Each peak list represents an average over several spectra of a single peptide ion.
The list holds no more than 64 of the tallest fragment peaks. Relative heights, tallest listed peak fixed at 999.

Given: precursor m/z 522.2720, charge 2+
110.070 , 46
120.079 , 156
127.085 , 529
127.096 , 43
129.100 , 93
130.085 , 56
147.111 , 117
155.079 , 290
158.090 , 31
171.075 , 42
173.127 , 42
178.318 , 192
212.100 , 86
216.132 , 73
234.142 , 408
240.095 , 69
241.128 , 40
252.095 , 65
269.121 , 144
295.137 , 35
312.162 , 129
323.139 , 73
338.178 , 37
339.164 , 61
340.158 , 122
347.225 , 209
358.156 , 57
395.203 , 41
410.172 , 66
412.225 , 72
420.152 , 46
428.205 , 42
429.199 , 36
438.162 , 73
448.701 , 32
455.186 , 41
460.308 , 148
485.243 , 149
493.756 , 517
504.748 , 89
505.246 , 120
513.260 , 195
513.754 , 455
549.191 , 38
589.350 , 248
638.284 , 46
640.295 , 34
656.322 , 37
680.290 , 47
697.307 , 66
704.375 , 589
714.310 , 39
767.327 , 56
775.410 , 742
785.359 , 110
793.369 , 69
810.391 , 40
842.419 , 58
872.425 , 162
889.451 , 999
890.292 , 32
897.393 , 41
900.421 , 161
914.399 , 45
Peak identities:
- y1 +K, 147.111
- y2 +S, 234.142
- y3 +L, 347.225
- y4 +L, 460.308
- y5 +E, 589.350
- y6 +D, 704.375
- y7 +A, 775.410
- y8 +N, 889.451
- y9 2+ +P, 493.756
- b2 +GP, 155.079
- b3 +N, 269.121
- b4 +A, 340.158
- b5 +D, 455.186
- b7 +EL, 697.307
- b8 +L, 810.391
- y1-H2O, 129.100
- y1-NH3, 130.085
- y2-H2O, 216.132
- y8-NH3, 872.425
- y9-NH3 2+, 485.243
- b3-NH3, 252.095
- b8-NH3, 793.369
- a2, 127.085
- a3, 241.128
- a4, 312.162
- parent-H2O 2+, 513.260
- parent-NH3 2+, 513.754
- int PN, 212.100
- int DEL, 358.156
- int ADEL, 429.199
- int PNADEL, 640.295
ID: GPNADELLSK, 99%
Mods: none
Bonds covered: 9 of 9
Source protein: Glutamine--fructose-6-phosphate aminotransferase [isomerizing] (glmS, P17169)
Organism: Escherichia coli
Order not shown by the fragments: none

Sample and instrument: This sample is of Escherichia coli origin. The experiment used HCD for fragmentation.